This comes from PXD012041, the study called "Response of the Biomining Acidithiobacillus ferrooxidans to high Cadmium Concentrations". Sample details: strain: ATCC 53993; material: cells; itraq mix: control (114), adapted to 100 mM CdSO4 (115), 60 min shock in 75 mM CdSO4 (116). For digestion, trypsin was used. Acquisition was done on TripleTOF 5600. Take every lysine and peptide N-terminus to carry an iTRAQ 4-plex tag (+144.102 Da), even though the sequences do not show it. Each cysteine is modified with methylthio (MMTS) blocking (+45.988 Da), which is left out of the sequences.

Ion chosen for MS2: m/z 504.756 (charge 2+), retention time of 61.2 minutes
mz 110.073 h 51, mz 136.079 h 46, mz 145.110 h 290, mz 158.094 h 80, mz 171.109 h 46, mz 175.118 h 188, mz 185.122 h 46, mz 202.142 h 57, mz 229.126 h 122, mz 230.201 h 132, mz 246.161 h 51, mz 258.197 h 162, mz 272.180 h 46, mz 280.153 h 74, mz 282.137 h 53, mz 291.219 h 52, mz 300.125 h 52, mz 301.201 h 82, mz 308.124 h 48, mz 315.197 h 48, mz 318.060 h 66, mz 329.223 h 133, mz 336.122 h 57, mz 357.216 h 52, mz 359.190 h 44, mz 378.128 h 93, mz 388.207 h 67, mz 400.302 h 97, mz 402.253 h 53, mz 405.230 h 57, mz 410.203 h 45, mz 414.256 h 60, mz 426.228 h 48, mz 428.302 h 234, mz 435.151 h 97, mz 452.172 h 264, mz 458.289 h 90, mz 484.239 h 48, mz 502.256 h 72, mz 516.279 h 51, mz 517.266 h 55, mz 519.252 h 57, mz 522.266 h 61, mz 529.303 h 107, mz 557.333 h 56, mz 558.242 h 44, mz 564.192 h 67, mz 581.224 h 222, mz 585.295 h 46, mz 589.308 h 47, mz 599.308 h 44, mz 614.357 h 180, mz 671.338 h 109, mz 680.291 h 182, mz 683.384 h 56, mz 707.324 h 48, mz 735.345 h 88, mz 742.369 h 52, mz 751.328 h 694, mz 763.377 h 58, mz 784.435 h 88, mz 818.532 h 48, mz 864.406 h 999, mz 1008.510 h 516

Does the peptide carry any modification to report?
The answer is no.

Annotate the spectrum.
175.12 → y1 +R
246.16 → y2 +A
452.17 → y4 +GC
581.22 → y5 +E
680.29 → y6 +V
751.33 → y7 +A
258.20 → b1 +L
428.30 → b3 +AV
557.33 → b4 +E
614.36 → b5 +G
763.38 → b6 +C
158.09 → y1-NH3
229.13 → y2-NH3
378.13 → y3-NH3
435.15 → y4-NH3
564.19 → y5-NH3
230.20 → a1
400.30 → a3
1008.51 → parent
145.11 → whole tag

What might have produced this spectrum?
LAVEGCAR (near certain)

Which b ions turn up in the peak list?
b1, b3, b4, b5 and b6.